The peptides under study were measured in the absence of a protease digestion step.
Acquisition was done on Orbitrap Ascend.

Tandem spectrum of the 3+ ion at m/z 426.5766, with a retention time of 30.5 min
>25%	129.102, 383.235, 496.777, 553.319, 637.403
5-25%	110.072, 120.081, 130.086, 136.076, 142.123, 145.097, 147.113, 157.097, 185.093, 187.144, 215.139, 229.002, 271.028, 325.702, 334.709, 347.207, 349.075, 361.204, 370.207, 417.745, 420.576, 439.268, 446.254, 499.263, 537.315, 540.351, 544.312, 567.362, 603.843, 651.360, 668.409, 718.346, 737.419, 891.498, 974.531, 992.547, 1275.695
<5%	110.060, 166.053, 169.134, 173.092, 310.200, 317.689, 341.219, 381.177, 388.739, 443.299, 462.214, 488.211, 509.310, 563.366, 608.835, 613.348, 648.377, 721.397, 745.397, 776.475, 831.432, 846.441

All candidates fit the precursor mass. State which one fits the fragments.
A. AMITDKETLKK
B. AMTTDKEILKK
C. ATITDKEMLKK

C = ATITDKEMLKK.

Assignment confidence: 0.99
Labelled peaks: 129.10 is y1-H2O, 130.09 is y1-NH3, 145.10 is a2, 147.11 is y1, 173.09 is b2, 388.74 is y6++, 420.58 is parent-H2O+++, 446.25 is y7++, 496.78 is y8++, 544.31 is y9-H2O++, 553.32 is y9++, 603.84 is y10++, 648.38 is y5, 776.48 is y6, 891.50 is y7, 974.53 is y8-H2O, 992.55 is y8